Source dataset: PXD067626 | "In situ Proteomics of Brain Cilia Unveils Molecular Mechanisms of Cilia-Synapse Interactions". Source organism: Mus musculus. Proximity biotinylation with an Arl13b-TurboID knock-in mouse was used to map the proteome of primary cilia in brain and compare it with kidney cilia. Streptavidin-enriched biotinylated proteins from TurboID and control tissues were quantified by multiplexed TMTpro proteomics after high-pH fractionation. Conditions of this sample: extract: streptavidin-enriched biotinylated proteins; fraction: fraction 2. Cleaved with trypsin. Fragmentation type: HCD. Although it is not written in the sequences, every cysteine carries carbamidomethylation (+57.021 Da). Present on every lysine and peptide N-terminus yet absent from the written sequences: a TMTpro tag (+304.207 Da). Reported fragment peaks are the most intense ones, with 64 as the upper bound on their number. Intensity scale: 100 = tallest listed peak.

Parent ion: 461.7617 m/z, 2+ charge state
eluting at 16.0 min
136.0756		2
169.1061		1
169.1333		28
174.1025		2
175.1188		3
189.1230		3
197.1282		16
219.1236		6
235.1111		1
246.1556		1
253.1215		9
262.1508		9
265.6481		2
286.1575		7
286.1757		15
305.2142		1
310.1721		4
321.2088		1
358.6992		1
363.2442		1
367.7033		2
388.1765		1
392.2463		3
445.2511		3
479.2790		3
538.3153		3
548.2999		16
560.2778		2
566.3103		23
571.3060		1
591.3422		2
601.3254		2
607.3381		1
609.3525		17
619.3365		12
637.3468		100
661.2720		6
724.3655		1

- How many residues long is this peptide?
  The peptide has 7 residues.

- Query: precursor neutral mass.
  921.509 Da, the result of (m/z minus 1.00728) times 2.

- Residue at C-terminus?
  Alanine, written A.

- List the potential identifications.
  SSSAPVA
Certainty: 95%

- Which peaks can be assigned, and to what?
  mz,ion
169.1333,PV-CO internal
189.1230,y2
197.1282,PV internal
286.1757,y3
305.2142,intact tag
392.2463,b1
479.2790,b2
538.3153,a3
548.2999,b3-H2O
566.3103,b3
609.3525,a4
619.3365,b4-H2O
637.3468,b4

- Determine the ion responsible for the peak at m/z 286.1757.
  Ion: y3. m/z: 286.1757. Corresponds to the last 3 residues (PVA), charge 1+.

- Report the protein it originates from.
  Pyruvate carboxylase, mitochondrial (Pc, Q05920), residues 19 to 25 (other genes whose proteins hold it: 1).

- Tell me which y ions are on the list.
  y2 and y3.